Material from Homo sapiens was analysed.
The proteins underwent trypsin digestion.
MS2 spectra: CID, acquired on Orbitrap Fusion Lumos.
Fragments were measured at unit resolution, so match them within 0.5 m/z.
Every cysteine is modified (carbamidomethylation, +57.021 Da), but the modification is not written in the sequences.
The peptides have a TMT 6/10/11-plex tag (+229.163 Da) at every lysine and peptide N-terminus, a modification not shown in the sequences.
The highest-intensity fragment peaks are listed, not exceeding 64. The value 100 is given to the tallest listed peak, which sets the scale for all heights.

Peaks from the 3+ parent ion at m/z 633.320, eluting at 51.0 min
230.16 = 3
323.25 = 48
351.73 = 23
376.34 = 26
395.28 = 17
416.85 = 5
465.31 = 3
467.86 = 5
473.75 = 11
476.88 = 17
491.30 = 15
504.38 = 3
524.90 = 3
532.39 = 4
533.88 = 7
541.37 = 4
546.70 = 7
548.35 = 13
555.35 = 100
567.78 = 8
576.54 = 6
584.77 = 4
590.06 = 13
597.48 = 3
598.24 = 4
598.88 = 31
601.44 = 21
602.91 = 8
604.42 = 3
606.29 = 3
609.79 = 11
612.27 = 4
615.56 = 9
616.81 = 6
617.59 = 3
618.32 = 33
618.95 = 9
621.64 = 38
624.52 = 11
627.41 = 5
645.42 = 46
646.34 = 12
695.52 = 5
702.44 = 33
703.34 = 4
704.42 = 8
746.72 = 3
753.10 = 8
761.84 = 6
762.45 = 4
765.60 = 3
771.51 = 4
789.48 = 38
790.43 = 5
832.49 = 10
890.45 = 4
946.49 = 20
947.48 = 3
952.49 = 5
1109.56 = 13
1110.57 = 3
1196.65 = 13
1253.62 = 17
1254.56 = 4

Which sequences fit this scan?
STNNWNYSGPGDK
Probability: 99%

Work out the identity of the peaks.
376.34 is y1, 491.30 is y2, 548.35 is y3, 645.42 is y4, 323.25 is y4++, 702.44 is y5, 351.73 is y5++, 789.48 is y6, 395.28 is y6++, 952.49 is y7, 476.88 is y7++, 533.88 is y8++, 532.39 is b3, 832.49 is b5, 946.49 is b6, 473.75 is b6++, 1109.56 is b7, 555.35 is b7++, 1196.65 is b8, 598.88 is b8++, 1253.62 is b9, 704.42 is b11++, 761.84 is b12++, 771.51 is y6-H2O, 467.86 is y7-H2O++, 524.90 is y8-H2O++, 590.06 is b8-H2O++, 695.52 is b11-H2O++, 753.10 is b12-H2O++, 504.38 is a3, 703.34 is y5 M+1, 790.43 is y6 M+1, 947.48 is b6 M+1, 1110.57 is b7 M+1, 1254.56 is b9 M+1

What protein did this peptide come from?
Zinc finger protein 106 (ZNF106, Q9H2Y7), residues 231 to 243.

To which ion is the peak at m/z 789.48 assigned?
The signal at m/z 789.48 corresponds to y6, namely the last 6 residues (SGPGDK), charge 1+.